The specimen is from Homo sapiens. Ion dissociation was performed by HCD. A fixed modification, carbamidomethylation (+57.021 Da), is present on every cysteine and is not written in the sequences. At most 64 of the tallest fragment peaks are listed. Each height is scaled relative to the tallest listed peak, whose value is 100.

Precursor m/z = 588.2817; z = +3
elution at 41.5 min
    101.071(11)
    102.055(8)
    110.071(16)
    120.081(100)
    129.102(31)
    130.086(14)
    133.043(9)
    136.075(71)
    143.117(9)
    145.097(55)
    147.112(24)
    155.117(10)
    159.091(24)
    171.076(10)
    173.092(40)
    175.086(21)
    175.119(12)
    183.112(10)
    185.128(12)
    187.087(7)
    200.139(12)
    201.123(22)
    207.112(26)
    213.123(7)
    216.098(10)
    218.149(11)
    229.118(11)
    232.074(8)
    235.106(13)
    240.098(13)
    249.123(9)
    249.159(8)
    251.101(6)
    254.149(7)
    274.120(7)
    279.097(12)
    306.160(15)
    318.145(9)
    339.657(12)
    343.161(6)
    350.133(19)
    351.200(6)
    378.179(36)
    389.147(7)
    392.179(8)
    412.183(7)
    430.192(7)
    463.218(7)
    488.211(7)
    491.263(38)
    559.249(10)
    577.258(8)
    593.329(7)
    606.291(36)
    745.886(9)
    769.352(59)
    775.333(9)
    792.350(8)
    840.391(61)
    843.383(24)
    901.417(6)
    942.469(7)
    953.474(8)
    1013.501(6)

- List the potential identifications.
  #1 TASTSFTNIAYDLCAK (prob. 0.99)

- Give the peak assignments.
  120.08: imm(F), 136.08: imm(Y), 840.39: y(7), 769.35: y(6), 145.10: a(2), 173.09: b(2), 491.26: y(4), 378.18: y(3), 606.29: y(5), 129.10: y(1)-H2O, 207.11: internal SF-CO, 147.11: y(1), 201.12: y(2)-NH3, 350.13: internal AYD, 130.09: y(1)-NH3, 235.11: internal SF, 279.10: internal YD, 200.14: y(2)-H2O, 185.13: internal IA, 218.15: y(2), 229.12: internal DL, 216.10: internal TN, 133.04: imm(C(cam)), 249.12: internal FT, 792.35: b(8)-H2O, 392.18: internal YDL, 577.26: b(6)-H2O, 953.47: y(8), 232.07: internal CA, 412.18: y(7)-NH3^2, 463.22: internal IAYD, 274.12: internal LC, 389.15: internal DLC, 430.19: b(5)-H2O, 343.16: b(4)-H2O, 251.10: internal YD-CO